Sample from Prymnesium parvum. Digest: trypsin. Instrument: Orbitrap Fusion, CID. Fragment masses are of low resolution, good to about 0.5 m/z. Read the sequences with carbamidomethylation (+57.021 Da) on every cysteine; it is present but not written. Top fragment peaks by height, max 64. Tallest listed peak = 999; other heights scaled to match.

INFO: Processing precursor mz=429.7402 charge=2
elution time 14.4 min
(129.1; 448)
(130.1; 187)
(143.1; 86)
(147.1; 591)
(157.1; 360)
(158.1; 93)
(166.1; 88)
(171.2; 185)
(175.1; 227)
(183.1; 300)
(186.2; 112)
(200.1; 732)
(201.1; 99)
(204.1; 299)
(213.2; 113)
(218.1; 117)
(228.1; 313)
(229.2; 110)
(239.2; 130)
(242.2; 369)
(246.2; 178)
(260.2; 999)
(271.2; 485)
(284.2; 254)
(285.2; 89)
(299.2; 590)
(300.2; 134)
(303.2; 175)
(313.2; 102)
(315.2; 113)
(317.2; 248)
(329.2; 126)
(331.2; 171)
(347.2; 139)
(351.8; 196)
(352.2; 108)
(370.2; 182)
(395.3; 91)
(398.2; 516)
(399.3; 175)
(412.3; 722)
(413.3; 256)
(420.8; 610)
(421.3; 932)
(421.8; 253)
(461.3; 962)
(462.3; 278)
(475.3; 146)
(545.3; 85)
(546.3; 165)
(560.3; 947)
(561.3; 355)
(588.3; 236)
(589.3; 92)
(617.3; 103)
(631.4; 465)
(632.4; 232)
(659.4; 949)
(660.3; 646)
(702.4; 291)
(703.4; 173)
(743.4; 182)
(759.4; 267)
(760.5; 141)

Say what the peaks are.
a2+ (129.1), b2+ (157.1), y1+ (175.1), a3+ (200.1), b3+ (228.1), y2+ (246.2), b4+ (299.2), y3-H2O+ (329.2), y3+ (347.2), y7++ (351.8), b5+ (398.2), b5+ M+1 (399.3), prec-H2O++ (420.8), y4+ (461.3), y4+ M+1 (462.3), y5+ (560.3), y5+ M+1 (561.3), y6+ (631.4), y6+ M+1 (632.4), y7+ (702.4), y7+ M+1 (703.4), y8+ (759.4), y8+ M+1 (760.5)

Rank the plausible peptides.
  VGAAVNTAR	very strong, 99%

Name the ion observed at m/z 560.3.
Ion y5+ is the peak at m/z 560.3: the last 5 residues (VNTAR), charge 1+.